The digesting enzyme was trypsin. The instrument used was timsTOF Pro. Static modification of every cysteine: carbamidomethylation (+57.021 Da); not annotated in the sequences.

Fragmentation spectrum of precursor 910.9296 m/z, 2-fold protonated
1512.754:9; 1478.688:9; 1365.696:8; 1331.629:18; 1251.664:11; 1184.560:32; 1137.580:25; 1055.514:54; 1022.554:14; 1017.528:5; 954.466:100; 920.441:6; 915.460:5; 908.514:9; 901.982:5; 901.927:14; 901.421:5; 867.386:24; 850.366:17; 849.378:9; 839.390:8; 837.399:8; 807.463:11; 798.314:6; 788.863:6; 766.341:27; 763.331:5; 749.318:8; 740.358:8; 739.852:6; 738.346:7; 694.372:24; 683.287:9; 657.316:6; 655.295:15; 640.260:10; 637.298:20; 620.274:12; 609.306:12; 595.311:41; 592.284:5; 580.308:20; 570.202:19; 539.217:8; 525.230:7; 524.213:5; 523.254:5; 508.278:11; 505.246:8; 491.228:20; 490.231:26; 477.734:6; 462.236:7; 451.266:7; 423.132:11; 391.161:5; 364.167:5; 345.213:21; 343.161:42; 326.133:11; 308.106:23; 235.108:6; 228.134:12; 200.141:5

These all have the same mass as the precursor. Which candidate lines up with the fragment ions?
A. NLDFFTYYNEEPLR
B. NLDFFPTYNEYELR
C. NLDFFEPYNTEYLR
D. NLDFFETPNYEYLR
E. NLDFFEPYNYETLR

NLDFFETPNYEYLR, listed as D.

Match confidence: 99%
Fragment annotation:
  200.14 a2
  228.13 b2
  326.13 b3-NH3
  343.16 b3
  451.27 y3
  462.24 a4
  477.73 y7^2
  490.23 b4
  523.25 int. LDFF
  539.22 int. DFFE
  580.31 y4
  609.31 a5
  620.27 b5-NH3
  637.30 b5
  657.32 y10-H2O^2
  738.35 a6
  739.85 y11^2
  740.36 y11^2 13C
  749.32 b6-NH3
  766.34 b6
  839.39 a7
  849.38 b7-H2O
  850.37 b7-NH3
  867.39 b7
  901.93 p-H2O^2
  954.47 y7
  1055.51 y8
  1184.56 y9
  1331.63 y10
  1478.69 y11
Probably co-isolated: FCFDLDNTLVSYPTK/2 at m/z 910.43, with b2 308.11, y3 345.21, y4 508.28, b4 570.20, y5 595.31, b5 683.29, y6 694.37, b6 798.31, y7 807.46, y8 908.51, y9 1022.55, y10 1137.58, y12 1365.70, y13 1512.75